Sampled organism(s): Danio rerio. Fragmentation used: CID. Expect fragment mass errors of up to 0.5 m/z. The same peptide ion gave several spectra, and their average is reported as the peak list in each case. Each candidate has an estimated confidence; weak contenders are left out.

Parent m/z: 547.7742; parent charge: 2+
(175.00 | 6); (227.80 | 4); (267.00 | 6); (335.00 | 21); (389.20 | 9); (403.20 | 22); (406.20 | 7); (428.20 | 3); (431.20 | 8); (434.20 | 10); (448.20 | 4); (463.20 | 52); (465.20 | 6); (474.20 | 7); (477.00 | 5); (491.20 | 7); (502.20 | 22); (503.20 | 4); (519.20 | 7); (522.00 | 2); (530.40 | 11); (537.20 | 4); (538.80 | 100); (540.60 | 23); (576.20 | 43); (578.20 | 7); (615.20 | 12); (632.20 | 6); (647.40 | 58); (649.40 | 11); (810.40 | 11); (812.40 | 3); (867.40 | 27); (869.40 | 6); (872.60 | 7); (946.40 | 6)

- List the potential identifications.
  INGYAIQC(cam)R [99%]

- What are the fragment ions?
  y1+ (175.00), y2+ (335.00), y3+ (463.20), y4+ (576.20), y5+ (647.40), y6+ (810.40), y7+ (867.40), y7++ (434.20), b4+ (448.20), b5+ (519.20), b6+ (632.20), b3-H2O+ (267.00), b4-NH3+ (431.20), b5-NH3+ (502.20), b6-NH3+ (615.20), prec-H2O++ (538.80), b5-NH3+ M+1 (503.20)

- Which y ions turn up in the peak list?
  y1, y2, y3, y4, y5, y6 and y7.

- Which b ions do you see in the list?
  b4, b5 and b6.

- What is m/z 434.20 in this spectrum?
  m/z 434.20 represents y7++, namely the last 7 residues (GYAIQCR), charge 2+.